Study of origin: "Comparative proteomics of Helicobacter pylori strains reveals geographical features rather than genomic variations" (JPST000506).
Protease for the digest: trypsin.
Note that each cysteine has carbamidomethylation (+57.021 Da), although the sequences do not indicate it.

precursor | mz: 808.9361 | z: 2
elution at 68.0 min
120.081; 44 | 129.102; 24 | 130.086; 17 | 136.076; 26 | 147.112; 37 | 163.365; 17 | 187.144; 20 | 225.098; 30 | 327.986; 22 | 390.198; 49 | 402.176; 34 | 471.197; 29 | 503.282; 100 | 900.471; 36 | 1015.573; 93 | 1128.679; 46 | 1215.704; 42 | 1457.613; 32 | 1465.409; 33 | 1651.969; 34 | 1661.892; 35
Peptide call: YTHSLANLTLLGGEK, 0.99
Mass error: +0.4 ppm; Intensity explained: 70%; Bond coverage: 7 of 14; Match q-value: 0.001; Organism: Helicobacter pylori; Peptide ends: one end was not made by the enzyme
Peak identities: 503.282 y5 | 1015.573 y10 | 390.198 y4 | 1128.679 y11 | 1215.704 y12 | 147.112 y1 | 900.471 b8 | 402.176 b3 | 225.098 internal-HS | 471.197 b4-H2O | 136.076 Y immonium | 129.102 y1-H2O | 130.086 y1-NH3